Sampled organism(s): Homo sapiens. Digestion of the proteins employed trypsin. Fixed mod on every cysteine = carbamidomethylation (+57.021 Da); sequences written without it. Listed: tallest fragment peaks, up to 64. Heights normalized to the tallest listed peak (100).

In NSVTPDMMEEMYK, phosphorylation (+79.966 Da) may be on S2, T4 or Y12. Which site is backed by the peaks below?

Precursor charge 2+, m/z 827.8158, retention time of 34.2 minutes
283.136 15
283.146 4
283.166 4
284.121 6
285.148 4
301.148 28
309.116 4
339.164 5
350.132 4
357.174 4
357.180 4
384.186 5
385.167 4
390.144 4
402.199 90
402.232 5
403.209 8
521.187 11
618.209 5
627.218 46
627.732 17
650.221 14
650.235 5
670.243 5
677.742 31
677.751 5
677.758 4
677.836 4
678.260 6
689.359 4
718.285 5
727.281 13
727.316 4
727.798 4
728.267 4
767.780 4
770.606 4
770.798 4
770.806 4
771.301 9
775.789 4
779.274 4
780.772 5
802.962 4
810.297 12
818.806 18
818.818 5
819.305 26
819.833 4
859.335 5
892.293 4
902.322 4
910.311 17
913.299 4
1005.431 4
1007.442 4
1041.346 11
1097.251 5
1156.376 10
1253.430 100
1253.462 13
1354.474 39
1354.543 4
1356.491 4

Compatible with b4 at 402.199, y9++ at 627.218 and y9 at 1253.430: Y12. Not compatible: T4. Looking at b4 at 402.199, y9++ at 627.218 and y9 at 1253.430, the match is with Y12, not with S2. The site is Y12: NSVTPDMMEEMY[Phospho]K.

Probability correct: 99%
Fragment matches:
b3-H2O: 283.136
b3-NH3: 284.121
b3: 301.148
b4-H2O: 384.186
b4-NH3: 385.167
y2: 390.144
b4: 402.199
y3: 521.187
y9-H2O++: 618.209
y9++: 627.218
y4: 650.221
y10++: 677.742
y11++: 727.281
b7-H2O: 727.316
y12++: 770.798
y5: 779.274
precursor-H2O++: 818.806
precursor-NH3++: 819.305
b8-NH3: 859.335
y6-H2O: 892.293
y6: 910.311
y7: 1041.346
y8: 1156.376
y9: 1253.430
y10: 1354.474